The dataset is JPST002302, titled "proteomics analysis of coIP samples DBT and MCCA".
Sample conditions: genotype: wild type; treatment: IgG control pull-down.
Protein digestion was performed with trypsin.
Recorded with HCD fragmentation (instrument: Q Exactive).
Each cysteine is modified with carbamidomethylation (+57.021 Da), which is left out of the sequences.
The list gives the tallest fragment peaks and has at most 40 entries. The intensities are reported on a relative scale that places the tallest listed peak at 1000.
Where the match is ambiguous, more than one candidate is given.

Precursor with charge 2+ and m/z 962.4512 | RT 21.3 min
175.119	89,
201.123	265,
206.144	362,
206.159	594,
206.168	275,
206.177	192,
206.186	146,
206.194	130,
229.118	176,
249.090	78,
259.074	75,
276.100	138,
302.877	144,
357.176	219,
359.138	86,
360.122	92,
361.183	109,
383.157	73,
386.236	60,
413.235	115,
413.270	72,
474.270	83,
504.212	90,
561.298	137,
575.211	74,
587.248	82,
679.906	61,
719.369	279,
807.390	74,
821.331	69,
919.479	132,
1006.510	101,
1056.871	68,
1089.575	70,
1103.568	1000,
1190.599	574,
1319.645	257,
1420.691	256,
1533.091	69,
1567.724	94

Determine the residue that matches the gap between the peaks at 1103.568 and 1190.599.
The residue matching the gap of 87.031 is serine (S), residue mass 87.032.

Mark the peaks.
175.119 = y1 +R | 361.183 = y3 +GE | 474.270 = y4 +L | 561.298 = y5 +S | 719.369 = y7 +SA | 919.479 = y9 +SL | 1006.510 = y10 +S | 1103.568 = y11 +P | 1190.599 = y12 +S | 1319.645 = y13 +Q[Deamidated] | 1420.691 = y14 +T | 1567.724 = y15 +M[Oxidation] | 229.118 = b2 +DI | 357.176 = b3 +Q | 504.212 = b4 +M[Oxidation] | 821.331 = b7 +TQ[Deamidated]S | 587.248 = b5-H2O | 201.123 = a2 | 249.090 = internal M[Oxidation]T | 276.100 = internal QM[Oxidation]

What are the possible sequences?
  DIQM[Oxidation]TQ[Deamidated]SPSSLSASLGER	99%

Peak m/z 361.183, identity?
m/z: 361.183 | Ion: y3 | Description: the last 3 residues (GER), charge 1+

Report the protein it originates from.
Immunoglobulin kappa chain variable 9-120 (Igkv9-120, P01639), residues 23 to 40 (shared; other genes: 2).

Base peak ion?
The signal at m/z 1103.568 is annotated y11: the last 11 residues (PSSLSASLGER), charge 1+.